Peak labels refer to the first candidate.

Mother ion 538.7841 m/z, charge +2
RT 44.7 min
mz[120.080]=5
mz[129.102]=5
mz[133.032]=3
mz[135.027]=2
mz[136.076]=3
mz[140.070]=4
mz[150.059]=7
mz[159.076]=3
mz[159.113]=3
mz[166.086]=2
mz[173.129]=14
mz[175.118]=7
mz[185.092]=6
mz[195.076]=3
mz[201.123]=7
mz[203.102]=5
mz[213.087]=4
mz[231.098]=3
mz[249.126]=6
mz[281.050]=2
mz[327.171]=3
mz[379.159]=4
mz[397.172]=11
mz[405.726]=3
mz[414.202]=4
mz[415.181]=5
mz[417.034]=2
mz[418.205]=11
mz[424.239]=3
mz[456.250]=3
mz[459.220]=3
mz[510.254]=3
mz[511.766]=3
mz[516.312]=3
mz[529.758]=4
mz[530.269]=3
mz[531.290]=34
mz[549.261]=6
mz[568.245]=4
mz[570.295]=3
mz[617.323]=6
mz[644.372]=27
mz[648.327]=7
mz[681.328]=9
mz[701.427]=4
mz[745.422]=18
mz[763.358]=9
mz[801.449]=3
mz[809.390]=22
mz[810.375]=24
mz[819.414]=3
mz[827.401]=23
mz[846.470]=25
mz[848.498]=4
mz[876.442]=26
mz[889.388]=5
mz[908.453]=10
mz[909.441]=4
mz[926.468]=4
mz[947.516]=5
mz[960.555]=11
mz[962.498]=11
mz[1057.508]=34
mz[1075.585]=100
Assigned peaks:
175.118 y(1) +R
418.205 y(3) +NE
531.290 y(4) +L
644.372 y(5) +L
745.422 y(6) +T
846.470 y(7) +T
947.516 y(8) +T
231.098 b(2) +ET
213.087 b(2)-H2O
415.181 b(4)-H2O
203.102 a(2)
530.269 p-NH3^2
Best hit: ETTTLLNER (prob. 0.99)
Mods: none
Error: +2.5 ppm
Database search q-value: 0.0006
Protein match: Metal transporter CNNM4 (CNNM4, Q6P4Q7)
Species: Homo sapiens
Precursor neutral mass: 1075.554 Da
Order not fixed by the main ion series: N7-E8

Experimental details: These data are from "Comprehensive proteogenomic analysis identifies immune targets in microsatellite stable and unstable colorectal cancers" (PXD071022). Sample organism: Homo sapiens. Sample conditions: material: primary tumor tissue (colon); clinical group: colorectal adenocarcinoma; extract: HLA class I peptides (W6/32 immunoprecipitation). There was no protease digestion in this experiment. Analysis was carried out on Orbitrap Ascend.